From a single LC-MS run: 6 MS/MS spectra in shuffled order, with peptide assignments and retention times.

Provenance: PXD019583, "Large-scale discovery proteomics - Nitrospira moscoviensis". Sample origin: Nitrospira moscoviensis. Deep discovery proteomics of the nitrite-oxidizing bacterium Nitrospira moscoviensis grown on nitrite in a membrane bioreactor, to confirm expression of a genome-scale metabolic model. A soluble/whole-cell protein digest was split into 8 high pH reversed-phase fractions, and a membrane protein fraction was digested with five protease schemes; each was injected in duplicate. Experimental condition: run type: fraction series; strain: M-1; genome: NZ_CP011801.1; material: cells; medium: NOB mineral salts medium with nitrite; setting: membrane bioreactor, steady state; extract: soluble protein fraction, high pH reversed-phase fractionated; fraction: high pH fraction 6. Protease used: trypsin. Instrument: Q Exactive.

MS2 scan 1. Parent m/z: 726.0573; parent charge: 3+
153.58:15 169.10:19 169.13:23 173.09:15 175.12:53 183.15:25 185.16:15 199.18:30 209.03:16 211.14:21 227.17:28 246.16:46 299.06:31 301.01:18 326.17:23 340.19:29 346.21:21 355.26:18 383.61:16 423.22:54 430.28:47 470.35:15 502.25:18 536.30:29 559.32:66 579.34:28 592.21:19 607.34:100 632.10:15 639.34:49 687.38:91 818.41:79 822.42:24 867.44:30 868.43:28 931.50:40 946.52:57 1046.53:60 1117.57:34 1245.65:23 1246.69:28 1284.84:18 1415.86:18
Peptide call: APPLDIPLELADLMQEALAR
Confidence in the match: firm, 99%
Peak labels: 175.12 = y1 +R; 246.16 = y2 +A; 430.28 = y4 +AL; 559.32 = y5 +E; 687.38 = y6 +Q; 818.41 = y7 +M; 931.50 = y8 +L; 1046.53 = y9 +D; 1117.57 = y10 +A; 169.10 = b2 +AP; 607.34 = b6; 946.52 = b9 +PLE; 1245.65 = b12 +LAD; 579.34 = a6; 183.15 = int(PL-CO); 211.14 = int(PL); 326.17 = int(PLD); 340.19 = int(PLE); 423.22 = int(PPLD); 536.30 = int(PPLDI); 639.34 = int(PLELAD)
Elution time: 107.6 minutes

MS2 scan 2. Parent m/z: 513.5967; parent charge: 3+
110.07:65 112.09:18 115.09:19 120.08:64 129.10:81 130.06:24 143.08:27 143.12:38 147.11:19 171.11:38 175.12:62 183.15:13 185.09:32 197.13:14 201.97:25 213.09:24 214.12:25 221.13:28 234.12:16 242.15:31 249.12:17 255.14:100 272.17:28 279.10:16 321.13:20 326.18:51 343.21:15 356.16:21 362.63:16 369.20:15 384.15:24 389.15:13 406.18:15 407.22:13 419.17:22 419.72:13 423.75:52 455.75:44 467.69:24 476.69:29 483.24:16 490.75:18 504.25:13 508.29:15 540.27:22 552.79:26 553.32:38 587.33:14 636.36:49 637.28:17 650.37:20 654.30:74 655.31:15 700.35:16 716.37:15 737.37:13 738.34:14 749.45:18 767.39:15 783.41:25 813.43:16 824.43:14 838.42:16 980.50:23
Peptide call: NPTFVAAALNGNH[+57.0215]R
Confidence in the match: good, 90%
Peak labels: 175.12 = y1 +R; 369.20 = y2 +H[+57.0215]; 483.24 = y3 +N; 540.27 = y4 +G; 654.30 = y5 +N; 767.39 = y6 +L; 838.42 = y7 +A; 419.72 = y7 2+; 980.50 = y9 +AA; 490.75 = y9 2+; 637.28 = y5-NH3; 214.12 = int(AAA); 242.15 = int(VAA); 110.07 = immonium H; 112.09 = immonium R-NH3; 120.08 = immonium F
Elution time: 39.8 minutes

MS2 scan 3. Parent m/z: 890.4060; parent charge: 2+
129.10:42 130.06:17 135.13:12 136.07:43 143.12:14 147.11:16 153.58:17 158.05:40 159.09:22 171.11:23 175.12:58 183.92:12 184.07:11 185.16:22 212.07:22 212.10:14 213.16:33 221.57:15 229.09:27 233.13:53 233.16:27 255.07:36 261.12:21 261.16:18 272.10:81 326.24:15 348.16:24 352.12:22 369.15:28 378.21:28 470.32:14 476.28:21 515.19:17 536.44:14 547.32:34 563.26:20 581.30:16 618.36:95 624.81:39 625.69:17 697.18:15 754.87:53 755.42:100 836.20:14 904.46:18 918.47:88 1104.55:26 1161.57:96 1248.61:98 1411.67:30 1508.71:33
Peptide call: [+43.0058]-NNPYSGWYHAATTVR
Confidence in the match: good, 85%
Peak labels: 175.12 = y1 +R; 476.28 = y4 +TTV; 547.32 = y5 +A; 618.36 = y6 +A; 755.42 = y7 +H; 378.21 = y7 2+; 918.47 = y8 +Y; 1104.55 = y9 +W; 1161.57 = y10 +G; 581.30 = y10 2+; 1248.61 = y11 +S; 624.81 = y11 2+; 1411.67 = y12 +Y; 1508.71 = y13 +P; 754.87 = y13 2+; 158.05 = b1 +[+43.0058]-N; 272.10 = b2 +N; 369.15 = b3 +P; 255.07 = b2-NH3; 352.12 = b3-NH3; 515.19 = b4-NH3; 130.06 = a1; 212.10 = int(NP); 233.13 = int(PY-CO); 261.12 = int(PY); 348.16 = int(PYS); 136.07 = immonium Y; 159.09 = immonium W
Elution time: 72.5 minutes

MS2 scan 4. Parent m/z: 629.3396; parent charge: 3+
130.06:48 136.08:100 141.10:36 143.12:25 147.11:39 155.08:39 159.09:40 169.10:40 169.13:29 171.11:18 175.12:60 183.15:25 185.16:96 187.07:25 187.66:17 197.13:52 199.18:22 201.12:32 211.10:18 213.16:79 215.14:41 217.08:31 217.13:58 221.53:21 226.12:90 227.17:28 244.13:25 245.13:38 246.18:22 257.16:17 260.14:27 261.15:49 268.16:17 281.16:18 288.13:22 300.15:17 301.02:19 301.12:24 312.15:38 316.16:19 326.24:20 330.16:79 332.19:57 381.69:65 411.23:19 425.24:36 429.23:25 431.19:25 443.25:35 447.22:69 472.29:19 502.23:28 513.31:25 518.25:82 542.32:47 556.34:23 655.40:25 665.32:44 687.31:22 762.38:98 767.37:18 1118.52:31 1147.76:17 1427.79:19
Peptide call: VLLSEILPAGMPFAN[+0.9840]ANK
Confidence in the match: firm, 98%
Peak labels: 147.11 = y1 +K; 261.15 = y2 +N; 332.19 = y3 +A; 447.22 = y4 +N[+0.9840]; 518.25 = y5 +A; 665.32 = y6 +F; 762.38 = y7 +P; 381.69 = y7 2+; 1118.52 = y11; 213.16 = b2 +VL; 326.24 = b3 +L; 542.32 = b5 +SE; 655.40 = b6 +I; 244.13 = y2-NH3; 185.16 = a2; 226.12 = int(PAG); 312.15 = int(LSE-H2O); 316.16 = int(PFA); 330.16 = int(LSE); 431.19 = int(PFAN[+0.9840]); 443.25 = int(LLSE); 502.23 = int(PFAN[+0.9840]A)
Elution time: 101.2 minutes

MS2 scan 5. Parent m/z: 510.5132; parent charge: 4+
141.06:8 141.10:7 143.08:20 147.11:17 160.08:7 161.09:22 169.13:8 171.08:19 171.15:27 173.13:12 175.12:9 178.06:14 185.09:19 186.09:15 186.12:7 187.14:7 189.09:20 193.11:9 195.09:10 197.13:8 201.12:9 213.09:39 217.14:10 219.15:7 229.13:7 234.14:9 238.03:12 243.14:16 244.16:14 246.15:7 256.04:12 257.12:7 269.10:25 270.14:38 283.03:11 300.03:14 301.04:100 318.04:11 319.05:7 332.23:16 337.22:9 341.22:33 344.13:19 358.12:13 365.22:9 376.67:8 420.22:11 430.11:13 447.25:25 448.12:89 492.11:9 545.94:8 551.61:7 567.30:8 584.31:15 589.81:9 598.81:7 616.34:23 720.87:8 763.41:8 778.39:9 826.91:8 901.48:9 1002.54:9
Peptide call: STVVPDMIGHTFAVHN[+0.9840]GKK
Confidence in the match: firm, 99%
Peak labels: 147.11 = y1 +K; 332.23 = y3 +GK; 447.25 = y4 +N[+0.9840]; 584.31 = y5 +H; 901.48 = y8 +FAV; 1002.54 = y9 +T; 598.81 = y11 2+ +GH; 720.87 = y13 2+ +MI; 778.39 = y14 2+ +D; 826.91 = y15 2+ +P; 551.61 = y15 3+; 189.09 = b2 +ST; 589.81 = y11-H2O 2+; 171.08 = b2-H2O; 270.14 = b3-H2O; 161.09 = a2; 344.13 = int(PDM)
Elution time: 50.5 minutes

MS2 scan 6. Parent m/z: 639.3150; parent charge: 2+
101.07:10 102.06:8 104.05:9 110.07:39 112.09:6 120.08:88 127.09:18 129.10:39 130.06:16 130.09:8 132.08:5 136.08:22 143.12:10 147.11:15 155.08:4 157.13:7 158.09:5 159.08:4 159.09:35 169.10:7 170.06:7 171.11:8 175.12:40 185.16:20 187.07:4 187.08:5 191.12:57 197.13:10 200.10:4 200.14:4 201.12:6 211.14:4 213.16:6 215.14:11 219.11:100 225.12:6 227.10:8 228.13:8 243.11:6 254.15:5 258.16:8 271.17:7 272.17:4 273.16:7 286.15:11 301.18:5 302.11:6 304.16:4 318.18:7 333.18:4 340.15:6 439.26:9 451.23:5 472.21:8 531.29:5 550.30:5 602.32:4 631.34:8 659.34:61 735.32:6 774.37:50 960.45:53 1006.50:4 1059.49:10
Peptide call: FAVWDGANIER
Confidence in the match: firm, 99%
Peak labels: 175.12 = y1 +R; 304.16 = y2 +E; 531.29 = y4 +NI; 602.32 = y5 +A; 659.34 = y6 +G; 774.37 = y7 +D; 960.45 = y8 +W; 219.11 = b2 +FA; 318.18 = b3 +V; 158.09 = y1-NH3; 286.15 = y2-H2O; 472.21 = y8-NH3 2+; 191.12 = a2; 143.12 = int(AV-CO); 171.11 = int(AV); 200.14 = int(NI-CO); 228.13 = int(NI); 243.11 = int(GAN); 302.11 = int(WD); 102.06 = immonium E; 112.09 = immonium R-NH3; 120.08 = immonium F; 159.09 = immonium W
Elution time: 64.2 minutes